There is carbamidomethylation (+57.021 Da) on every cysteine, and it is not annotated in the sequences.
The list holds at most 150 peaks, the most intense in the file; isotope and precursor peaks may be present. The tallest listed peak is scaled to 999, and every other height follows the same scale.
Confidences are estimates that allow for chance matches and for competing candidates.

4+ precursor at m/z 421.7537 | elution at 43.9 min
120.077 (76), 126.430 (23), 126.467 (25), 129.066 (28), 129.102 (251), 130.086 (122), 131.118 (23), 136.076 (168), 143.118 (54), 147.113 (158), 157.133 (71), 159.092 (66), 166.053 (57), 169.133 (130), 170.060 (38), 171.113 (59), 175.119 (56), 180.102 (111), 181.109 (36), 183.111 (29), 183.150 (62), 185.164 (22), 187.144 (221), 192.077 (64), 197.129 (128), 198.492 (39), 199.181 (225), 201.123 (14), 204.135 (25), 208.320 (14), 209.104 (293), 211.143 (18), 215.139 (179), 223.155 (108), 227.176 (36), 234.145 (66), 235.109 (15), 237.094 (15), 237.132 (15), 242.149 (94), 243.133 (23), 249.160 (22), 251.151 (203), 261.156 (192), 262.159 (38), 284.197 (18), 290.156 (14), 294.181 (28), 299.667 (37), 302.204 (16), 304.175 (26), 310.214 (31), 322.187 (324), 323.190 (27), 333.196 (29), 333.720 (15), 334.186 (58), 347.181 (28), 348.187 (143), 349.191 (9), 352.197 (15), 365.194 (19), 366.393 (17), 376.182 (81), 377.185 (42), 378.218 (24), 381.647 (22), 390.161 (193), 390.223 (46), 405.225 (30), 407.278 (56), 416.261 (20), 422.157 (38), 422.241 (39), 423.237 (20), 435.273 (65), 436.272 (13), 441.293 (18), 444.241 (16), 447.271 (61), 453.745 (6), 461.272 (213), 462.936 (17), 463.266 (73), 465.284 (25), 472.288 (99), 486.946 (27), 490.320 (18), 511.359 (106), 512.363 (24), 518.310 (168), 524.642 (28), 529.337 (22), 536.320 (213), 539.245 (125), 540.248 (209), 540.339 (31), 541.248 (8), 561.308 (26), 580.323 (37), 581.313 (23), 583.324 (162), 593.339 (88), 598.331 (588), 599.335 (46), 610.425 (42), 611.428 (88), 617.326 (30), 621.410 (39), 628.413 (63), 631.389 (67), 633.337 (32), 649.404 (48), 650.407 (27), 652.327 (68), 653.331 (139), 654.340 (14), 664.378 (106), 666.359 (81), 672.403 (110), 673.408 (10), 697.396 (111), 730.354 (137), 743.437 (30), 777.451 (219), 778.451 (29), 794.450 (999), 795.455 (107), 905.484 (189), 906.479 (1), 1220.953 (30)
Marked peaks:
m/z 794.450: y7
m/z 598.331: y5
m/z 322.187: internal-LAH
m/z 129.102: y1-H2O
m/z 199.181: a2
m/z 777.451: y14-NH3++
m/z 461.272: y4
m/z 905.484: y8-NH3
m/z 147.113: y1
m/z 348.187: y3
m/z 130.086: y1-NH3
m/z 697.396: y6
m/z 795.455: y7 13C
m/z 631.389: b6-H2O
m/z 234.145: y2
m/z 435.273: b4
m/z 447.271: internal-PVHL
m/z 334.186: internal-PVH
m/z 407.278: a4
m/z 649.404: b6
m/z 599.335: y5 13C
m/z 621.410: a6
m/z 580.323: y5-H2O
m/z 299.667: y5++
m/z 227.176: b2
m/z 650.407: b6 13C
m/z 323.190: internal-LAH 13C
m/z 465.284: internal-HLTL
m/z 423.237: internal-AHLT
m/z 365.194: internal-HLN
m/z 462.936: y12+++
m/z 444.241: y4-NH3
m/z 352.197: internal-HLT
m/z 349.191: y3 13C
Candidates, best first:
  ILAHLTLQPVHLNSK (prob. 99%)
Mods: none; Formula: C77H130N22O20; Calculated mass: 1682.9832 Da; Explained intensity: 42%; Bonds covered: 11 of 14; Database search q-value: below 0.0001; Organism: Sordaria macrospora
Further peaks fit a co-eluting peptide: VKVLAVLYDGGK [z=3] - y2 204.135, y3 261.156, y4 376.182, b5 511.359, y5 539.245, b6 610.425, y6 652.327

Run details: Species sampled: Sordaria macrospora. Sample conditions: strain: R19027 (wild type); genotype: wild type; genome: PRJNA391581; material: mycelium; time: 7 days; medium: BMM liquid medium; method: trypsin digestion, pH 8. The sample was digested using trypsin.